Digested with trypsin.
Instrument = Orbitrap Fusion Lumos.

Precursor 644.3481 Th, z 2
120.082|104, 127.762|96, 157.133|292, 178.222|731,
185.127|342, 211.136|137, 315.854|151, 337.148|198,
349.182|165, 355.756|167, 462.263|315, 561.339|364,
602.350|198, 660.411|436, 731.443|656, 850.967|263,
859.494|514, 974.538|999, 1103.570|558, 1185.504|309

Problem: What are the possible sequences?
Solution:
* LAEDGAAVVISSR (99%)

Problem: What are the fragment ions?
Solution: 974.538 y10 | 731.443 y7 | 1103.570 y11 | 859.494 y9 | 660.411 y6 | 561.339 y5 | 185.127 b2 | 462.263 y4 | 157.133 a2 | 349.182 y3

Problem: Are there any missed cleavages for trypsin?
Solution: Zero.